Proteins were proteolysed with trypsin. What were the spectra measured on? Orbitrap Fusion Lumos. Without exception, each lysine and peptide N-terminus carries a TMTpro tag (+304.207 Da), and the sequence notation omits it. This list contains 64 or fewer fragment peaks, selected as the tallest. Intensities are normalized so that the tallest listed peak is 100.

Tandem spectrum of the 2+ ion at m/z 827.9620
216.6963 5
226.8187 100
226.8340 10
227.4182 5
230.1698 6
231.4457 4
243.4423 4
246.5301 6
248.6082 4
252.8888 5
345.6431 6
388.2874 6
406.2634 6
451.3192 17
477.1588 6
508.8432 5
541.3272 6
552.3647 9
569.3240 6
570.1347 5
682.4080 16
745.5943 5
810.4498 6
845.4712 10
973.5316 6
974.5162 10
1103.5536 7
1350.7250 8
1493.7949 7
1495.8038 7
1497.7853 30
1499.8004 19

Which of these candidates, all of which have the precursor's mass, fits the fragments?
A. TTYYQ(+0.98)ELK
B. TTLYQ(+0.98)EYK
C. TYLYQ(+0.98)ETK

The answer is C.

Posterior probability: 98%
What each peak is: y1 +K = 451.3192, y2 +T = 552.3647, y4 +Q(+0.98)E = 810.4498, b1 +T = 406.2634, b2 +Y = 569.3240, b3 +L = 682.4080, b4 +Y = 845.4712, b5 +Q(+0.98) = 974.5162, b6 +E = 1103.5536, a2 = 541.3272